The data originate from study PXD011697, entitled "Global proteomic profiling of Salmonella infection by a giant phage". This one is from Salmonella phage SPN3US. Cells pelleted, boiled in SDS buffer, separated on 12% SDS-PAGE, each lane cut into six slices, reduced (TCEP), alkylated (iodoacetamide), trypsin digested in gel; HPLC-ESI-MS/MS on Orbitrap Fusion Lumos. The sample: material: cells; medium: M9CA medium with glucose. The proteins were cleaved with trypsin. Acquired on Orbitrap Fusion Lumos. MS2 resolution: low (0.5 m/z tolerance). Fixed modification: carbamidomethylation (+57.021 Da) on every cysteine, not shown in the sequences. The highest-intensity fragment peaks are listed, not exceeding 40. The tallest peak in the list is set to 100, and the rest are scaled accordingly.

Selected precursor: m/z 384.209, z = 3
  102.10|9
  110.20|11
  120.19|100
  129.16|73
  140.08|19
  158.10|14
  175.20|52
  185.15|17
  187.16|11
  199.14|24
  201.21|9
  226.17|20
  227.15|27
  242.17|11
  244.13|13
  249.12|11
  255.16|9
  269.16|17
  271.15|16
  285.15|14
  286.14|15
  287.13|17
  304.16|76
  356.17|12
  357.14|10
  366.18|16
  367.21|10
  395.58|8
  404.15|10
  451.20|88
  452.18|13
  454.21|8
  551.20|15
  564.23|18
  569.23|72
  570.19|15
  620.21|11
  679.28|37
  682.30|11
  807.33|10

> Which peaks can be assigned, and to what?
y1 +R (175.20) | y2 +E (304.16) | y3 +F (451.20) | y3++ (226.17) | y4 +L (564.23) | y5 +D (679.28) | y6 +K (807.33) | y6++ (404.15) | y1-NH3 (158.10) | y2-H2O (286.14) | y2-NH3 (287.13) | b4-H2O (454.21) | b5-H2O (569.23) | b5-H2O++ (285.15) | a1 (102.10) | F immonium (120.19) | y3 M+1 (452.18) | b5-H2O M+1 (570.19)

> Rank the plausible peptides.
* ETLKDLFER - 99%

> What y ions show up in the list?
y1, y2, y3, y4, y5 and y6.